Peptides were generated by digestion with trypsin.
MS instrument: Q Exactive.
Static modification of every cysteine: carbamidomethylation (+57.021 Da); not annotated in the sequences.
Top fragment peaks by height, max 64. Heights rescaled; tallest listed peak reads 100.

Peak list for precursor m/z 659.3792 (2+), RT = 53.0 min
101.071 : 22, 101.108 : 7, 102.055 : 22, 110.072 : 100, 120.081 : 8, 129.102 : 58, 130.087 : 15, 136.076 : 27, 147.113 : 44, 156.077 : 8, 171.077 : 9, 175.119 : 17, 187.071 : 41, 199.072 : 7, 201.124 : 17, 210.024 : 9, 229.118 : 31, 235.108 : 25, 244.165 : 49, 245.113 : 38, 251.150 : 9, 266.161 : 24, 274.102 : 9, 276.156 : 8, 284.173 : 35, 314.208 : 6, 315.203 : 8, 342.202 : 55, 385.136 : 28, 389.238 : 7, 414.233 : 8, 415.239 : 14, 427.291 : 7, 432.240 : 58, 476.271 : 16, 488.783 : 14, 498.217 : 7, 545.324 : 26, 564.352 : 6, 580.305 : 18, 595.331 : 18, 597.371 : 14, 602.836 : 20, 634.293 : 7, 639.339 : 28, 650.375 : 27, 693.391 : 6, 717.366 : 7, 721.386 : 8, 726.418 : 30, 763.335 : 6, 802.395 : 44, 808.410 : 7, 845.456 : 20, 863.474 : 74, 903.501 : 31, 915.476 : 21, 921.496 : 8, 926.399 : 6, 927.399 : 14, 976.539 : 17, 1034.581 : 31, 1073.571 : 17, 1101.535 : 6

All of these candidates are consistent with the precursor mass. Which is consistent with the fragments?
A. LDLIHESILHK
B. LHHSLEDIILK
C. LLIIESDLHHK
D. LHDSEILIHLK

Choice A, LDLIHESILHK.

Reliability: 0.99
Interpreted peaks:
- Imm-H, 110.07
- y7, 863.47
- y7²⁺, 432.24
- y1-H2O, 129.10
- b3, 342.20
- y1, 147.11
- y2, 284.17
- b2, 229.12
- b8-H2O, 903.50
- b9, 1034.58
- y6, 726.42
- parent-H2O²⁺, 650.38
- y9²⁺, 545.32
- y2-H2O, 266.16
- Imm-E, 102.06
- y10²⁺, 602.84
- y7-H2O, 845.46
- a2, 201.12
- y8, 976.54
- y1-NH3, 130.09
- y5, 597.37
- y8²⁺, 488.78
- int. IH, 251.15
- b8, 921.50
- b6, 721.39
- b7, 808.41
- Imm-K, 101.11
- a6, 693.39
- a3, 314.21